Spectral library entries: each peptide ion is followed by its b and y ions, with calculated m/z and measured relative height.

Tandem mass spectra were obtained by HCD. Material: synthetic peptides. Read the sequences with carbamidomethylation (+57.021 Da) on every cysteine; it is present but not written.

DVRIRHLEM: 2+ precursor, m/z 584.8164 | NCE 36
798.429[3] y6
777.448[1] b6
685.345[1] y5
640.389[2] b5
529.244[3] y4
527.303[100] y8++
510.291[9] b8++
484.288[1] b4
477.769[4] y7++
445.770[3] b7++
399.718[1] y6++
392.185[1] y3
389.228[3] b6++
371.204[3] b3
320.698[1] b5++
279.101[1] y2
215.103[2] b2
150.058[3] y1

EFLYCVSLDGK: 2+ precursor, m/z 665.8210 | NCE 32
1201.592[1] y10
1054.524[40] y9
941.440[100] y8
778.376[100] y7
618.346[49] y6
553.266[1] b4
527.766[1] y9++
519.277[73] y5
471.223[8] y8++
432.245[20] y4
390.202[13] b3
389.692[3] y7++
319.161[34] y3
277.118[73] b2
204.134[31] y2
147.113[4] y1

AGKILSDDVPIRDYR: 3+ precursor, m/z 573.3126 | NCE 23
899.483[2] b9
823.947[1] y14++
800.415[21] b8
795.436[1] y13++
731.388[54] y12++
690.878[77] b13++
685.388[4] b7
674.846[73] y11++
618.304[38] y10++
574.788[7] y9++
570.361[3] b6
517.275[13] y8++
483.329[13] b5
459.761[92] y7++
410.227[2] y6++
370.245[37] b4
338.182[100] y2
257.161[22] b3
175.119[2] y1

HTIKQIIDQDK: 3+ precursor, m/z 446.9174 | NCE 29
987.547[4] y8
859.452[9] y7
731.393[53] y6
721.436[7] b6
618.309[100] y5
608.352[14] b5
601.343[13] y10++
596.820[6] b10++
550.819[5] y9++
505.225[68] y4
494.277[9] y8++
480.293[29] b4
475.277[11] b8++
417.763[2] b7++
390.198[21] y3
366.200[3] y6++
361.221[20] b6++
352.198[14] b3
309.658[5] y5++
304.679[15] b5++
262.140[18] y2
240.650[2] b4++
239.114[35] b2
147.113[24] y1

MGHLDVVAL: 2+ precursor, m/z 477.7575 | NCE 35
752.376[17] b7
653.308[51] b6
554.239[45] b5
326.128[21] b3
203.139[38] y2
132.102[100] y1

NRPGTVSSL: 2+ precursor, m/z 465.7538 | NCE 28
816.457[1] y8
799.406[50] b8
712.374[85] b7
660.356[24] y7
625.342[100] b6
563.304[1] y6
526.273[46] b5
506.282[1] y5
425.226[5] b4
405.234[2] y4
400.206[6] b8++
368.204[1] b3
356.690[13] b7++
313.174[6] b6++
306.166[20] y3
271.151[49] b2
263.640[2] b5++
219.134[90] y2
132.102[51] y1